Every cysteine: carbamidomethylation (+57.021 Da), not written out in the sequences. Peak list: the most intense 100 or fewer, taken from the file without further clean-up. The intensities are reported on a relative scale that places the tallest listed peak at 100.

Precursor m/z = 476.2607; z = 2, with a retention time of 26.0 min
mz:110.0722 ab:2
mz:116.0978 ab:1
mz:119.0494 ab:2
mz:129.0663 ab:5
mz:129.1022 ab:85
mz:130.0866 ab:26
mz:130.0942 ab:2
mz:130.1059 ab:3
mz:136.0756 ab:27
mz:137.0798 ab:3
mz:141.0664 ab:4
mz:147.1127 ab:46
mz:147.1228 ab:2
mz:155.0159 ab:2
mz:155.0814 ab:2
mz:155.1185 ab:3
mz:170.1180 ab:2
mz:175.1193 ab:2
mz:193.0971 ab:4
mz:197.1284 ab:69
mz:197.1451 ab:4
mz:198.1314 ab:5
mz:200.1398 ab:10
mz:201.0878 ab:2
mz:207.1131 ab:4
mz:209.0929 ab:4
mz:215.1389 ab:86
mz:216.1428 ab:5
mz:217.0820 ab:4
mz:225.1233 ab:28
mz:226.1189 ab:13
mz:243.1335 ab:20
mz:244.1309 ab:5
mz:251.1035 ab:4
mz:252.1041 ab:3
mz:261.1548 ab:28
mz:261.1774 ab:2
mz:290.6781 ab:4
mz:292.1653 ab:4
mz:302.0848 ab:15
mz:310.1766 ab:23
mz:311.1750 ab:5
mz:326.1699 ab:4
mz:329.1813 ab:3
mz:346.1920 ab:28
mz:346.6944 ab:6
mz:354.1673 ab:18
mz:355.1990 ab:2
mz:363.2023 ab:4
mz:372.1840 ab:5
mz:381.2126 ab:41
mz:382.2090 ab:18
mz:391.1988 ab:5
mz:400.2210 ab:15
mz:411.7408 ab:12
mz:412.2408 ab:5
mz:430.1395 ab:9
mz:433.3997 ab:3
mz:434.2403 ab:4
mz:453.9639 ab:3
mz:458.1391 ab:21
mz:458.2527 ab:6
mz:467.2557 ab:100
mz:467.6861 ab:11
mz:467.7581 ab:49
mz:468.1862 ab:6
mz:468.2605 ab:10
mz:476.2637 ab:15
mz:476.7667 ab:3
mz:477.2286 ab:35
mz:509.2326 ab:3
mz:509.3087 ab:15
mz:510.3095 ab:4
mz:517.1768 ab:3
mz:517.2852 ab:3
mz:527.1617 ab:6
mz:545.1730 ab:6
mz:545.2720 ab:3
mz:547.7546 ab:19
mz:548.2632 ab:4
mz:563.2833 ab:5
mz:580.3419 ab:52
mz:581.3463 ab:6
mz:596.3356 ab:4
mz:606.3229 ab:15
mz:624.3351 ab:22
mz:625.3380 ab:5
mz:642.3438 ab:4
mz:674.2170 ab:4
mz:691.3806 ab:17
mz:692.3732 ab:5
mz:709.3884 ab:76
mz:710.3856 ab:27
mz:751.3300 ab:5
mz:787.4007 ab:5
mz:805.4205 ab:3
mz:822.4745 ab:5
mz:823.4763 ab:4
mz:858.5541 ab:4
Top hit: ELEAKAYK, 0.99
Mods: none
Elemental formula: C43H70N10O14
Mass error: -0.5 ppm
Explained intensity: 70%
Cleavages seen: 7 of 7
Protein's organism: Homo sapiens
Observed mass: 950.507 Da
Ion assignments: y1+ 147.1127, y2+ 310.1766, y3+ 381.2126, y4+ 509.3087, y5+ 580.3419, y5++ 290.6781, y6+ 709.3884, y6++ 355.1990, y7+ 822.4745, y7++ 411.7408, b2+ 243.1335, b3+ 372.1840, b6+ 642.3438, b7+ 805.4205, y1-H2O+ 129.1022, y1-NH3+ 130.0866, y2-H2O+ 292.1653, y3-H2O+ 363.2023, y6-H2O+ 691.3806, y6-NH3+ 692.3732, y6-H2O++ 346.1920, b2-H2O+ 225.1233, b3-H2O+ 354.1673, b6-H2O+ 624.3351, b7-H2O+ 787.4007, a2+ 215.1389, precursor-H2O++ 467.2557, precursor++ 476.2637, int(AK) 200.1398, int(EA) 201.0878, int(EAK) 329.1813, int(EAKA) 400.2210, int(AKAY) 434.2403, immonium Y 136.0756, y1-H2O+ isotope 130.1059, immonium Y isotope 137.0798, a2+ isotope 216.1428, y6-H2O++ isotope 346.6944, y7++ isotope 412.2408, precursor-H2O++ isotope 467.7581, precursor-H2O++ 2nd isotope 468.2605, precursor++ isotope 476.7667, y4+ isotope 510.3095, y5+ isotope 581.3463, b6-H2O+ isotope 625.3380, y6+ isotope 710.3856, y7+ isotope 823.4763

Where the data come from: The sample originates from Homo sapiens. Protease: trypsin. Dissociation method: HCD.